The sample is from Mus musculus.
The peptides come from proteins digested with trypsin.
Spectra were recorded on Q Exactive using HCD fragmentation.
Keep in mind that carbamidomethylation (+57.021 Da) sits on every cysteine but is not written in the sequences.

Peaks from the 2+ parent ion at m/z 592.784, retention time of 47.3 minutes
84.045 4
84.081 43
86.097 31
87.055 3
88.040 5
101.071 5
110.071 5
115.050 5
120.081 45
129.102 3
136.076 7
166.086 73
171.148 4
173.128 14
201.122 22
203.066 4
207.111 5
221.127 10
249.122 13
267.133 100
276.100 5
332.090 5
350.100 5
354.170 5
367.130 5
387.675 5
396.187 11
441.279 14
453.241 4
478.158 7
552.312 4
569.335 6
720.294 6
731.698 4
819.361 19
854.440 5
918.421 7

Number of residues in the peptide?
Its length is 9 residues.

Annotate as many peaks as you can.
84.05: Q-NH3 immonium, 88.04: a1, 101.07: Q immonium, 120.08: F immonium, 166.09: y1, 173.13: internal VT-CO, 201.12: internal VT, 203.07: b2, 249.12: y2-H2O, 267.13: y2, 276.10: internal M[+15.9949]Q, 332.09: b3-H2O, 350.10: b3, 441.28: internal K[+114.0429]VV, 478.16: b4, 569.34: internal QK[+114.0429]VV, 720.29: b5, 819.36: b6, 918.42: b7

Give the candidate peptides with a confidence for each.
DSM[+15.9949]QK[+114.0429]VVTF
Probability: 99%

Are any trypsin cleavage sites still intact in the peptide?
Zero missed sites.

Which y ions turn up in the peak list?
y1 and y2.